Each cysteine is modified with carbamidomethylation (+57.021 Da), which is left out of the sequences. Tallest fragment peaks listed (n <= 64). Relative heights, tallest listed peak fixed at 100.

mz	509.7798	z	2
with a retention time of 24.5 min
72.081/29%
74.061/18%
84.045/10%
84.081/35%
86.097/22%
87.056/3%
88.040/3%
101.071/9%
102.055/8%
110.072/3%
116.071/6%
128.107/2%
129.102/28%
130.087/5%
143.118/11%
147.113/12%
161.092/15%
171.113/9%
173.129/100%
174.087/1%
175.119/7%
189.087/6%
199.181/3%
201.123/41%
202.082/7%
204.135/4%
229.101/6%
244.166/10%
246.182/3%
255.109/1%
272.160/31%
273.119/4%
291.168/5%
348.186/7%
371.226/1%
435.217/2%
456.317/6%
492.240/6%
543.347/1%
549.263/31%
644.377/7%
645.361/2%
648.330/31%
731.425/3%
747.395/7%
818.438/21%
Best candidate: TVAVVGGSGSGK, probability 0.99
Elemental formula: C42H75N13O16
Calculated monoisotopic mass: 1017.5455 Da
Intensity explained: 77%
Bond coverage: 10 of 11
Neutral mass: 1017.545 Da
Matched peaks:
| m/z | ion |
|---|---|
| 72.081 | Imm-V |
| 74.061 | a1 |
| 84.081 | Imm-K-NH3 |
| 129.102 | y1-H2O |
| 130.087 | y1-NH3 |
| 143.118 | int. VA-CO |
| 147.113 | y1 |
| 171.113 | int. VA |
| 173.129 | a2 |
| 201.123 | b2 |
| 202.082 | int. GGS |
| 204.135 | y2 |
| 244.166 | a3 |
| 272.160 | b3 |
| 291.168 | y3 |
| 348.186 | y4 |
| 371.226 | b4 |
| 435.217 | y5 |
| 492.240 | y6 |
| 549.263 | y7 |
| 648.330 | y8 |
| 747.395 | y9 |
| 818.438 | y10 |

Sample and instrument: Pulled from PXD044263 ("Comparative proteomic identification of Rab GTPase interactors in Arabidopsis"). The specimen is from Arabidopsis thaliana. Enzyme used for proteolysis: trypsin. Instrument of acquisition: Q Exactive.